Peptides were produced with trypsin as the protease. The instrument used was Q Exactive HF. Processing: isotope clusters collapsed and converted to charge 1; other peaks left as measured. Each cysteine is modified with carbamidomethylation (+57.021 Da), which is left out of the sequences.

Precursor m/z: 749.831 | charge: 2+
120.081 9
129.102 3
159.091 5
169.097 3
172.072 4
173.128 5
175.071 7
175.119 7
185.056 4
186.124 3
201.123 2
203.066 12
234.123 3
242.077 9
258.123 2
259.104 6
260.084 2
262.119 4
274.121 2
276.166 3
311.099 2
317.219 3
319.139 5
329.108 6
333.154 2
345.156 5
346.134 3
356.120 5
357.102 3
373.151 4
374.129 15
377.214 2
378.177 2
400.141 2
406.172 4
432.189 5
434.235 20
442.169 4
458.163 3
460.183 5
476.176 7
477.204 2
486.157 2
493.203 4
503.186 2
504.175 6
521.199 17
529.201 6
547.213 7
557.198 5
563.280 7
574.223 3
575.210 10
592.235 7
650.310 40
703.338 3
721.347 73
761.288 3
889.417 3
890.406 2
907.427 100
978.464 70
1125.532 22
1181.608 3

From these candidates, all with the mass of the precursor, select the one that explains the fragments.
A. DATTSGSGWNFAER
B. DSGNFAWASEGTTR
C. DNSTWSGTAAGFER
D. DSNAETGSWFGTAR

Result: B, DSGNFAWASEGTTR.

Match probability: 99%
Peak labels:
  907.427 y8
  721.347 y7
  978.464 y9
  650.310 y6
  1125.532 y10
  434.235 y4
  521.199 b5
  374.129 b4
  203.066 b2
  575.210 b6-NH3
  242.077 b3-H2O
  120.081 imm. F
  175.119 y1
  592.235 b6
  563.280 y5
  175.071 a2
  504.175 b5-NH3
  259.104 internal-SGN
  319.139 internal-GNF
  159.091 imm. W
  356.120 b4-H2O
  345.156 internal-WAS
  406.172 internal-SGNF
  262.119 internal-NF
  185.056 b2-H2O
  172.072 internal-GN
  493.203 a5
  234.123 internal-NF-CO
  276.166 y2
  574.223 b6-H2O
  346.134 a4
  889.417 y8-H2O
  357.102 b4-NH3
  761.288 b7-NH3
  703.338 y7-H2O
  503.186 b5-H2O
  890.406 y8-NH3
  260.084 b3
  258.123 internal-AW
  377.214 y3
  333.154 internal-NFA